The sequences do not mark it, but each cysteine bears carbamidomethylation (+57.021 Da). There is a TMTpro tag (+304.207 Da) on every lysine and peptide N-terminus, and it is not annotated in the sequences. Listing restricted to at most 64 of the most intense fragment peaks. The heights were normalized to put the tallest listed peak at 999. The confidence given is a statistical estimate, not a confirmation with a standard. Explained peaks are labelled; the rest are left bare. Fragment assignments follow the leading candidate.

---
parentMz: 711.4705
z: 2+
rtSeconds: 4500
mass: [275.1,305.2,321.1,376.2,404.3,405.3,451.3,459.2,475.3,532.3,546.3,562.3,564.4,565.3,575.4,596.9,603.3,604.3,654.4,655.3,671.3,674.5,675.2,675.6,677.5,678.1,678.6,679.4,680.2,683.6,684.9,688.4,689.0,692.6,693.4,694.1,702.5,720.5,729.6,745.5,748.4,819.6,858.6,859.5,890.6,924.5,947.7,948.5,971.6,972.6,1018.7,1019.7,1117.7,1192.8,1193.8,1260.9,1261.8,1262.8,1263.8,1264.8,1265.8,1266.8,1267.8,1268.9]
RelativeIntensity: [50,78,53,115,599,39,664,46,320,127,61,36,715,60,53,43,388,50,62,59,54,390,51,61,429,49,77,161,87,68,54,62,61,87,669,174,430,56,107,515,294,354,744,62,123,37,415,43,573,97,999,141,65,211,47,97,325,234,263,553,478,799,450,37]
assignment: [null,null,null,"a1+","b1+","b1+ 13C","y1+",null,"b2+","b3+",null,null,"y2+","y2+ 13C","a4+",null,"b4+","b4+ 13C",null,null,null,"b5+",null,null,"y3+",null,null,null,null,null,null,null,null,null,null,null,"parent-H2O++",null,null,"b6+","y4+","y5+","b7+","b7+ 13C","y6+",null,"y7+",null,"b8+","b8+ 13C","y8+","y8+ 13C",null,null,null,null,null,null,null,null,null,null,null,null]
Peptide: VAGAAAILK
Chance of being right: 0.50
Runners-up: VAGAAALLK (confidence 0.50)
Neutral mass: 1420.926 Da

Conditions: Sample origin: Streptomyces formicae. Conditions of this sample: material: whole-cell biomass; medium: SFM agar; time: 5 days growth. The digestion used trypsin. Instrument and fragmentation method: Orbitrap Eclipse, CID. Fragment m/z values are accurate only to about 0.5.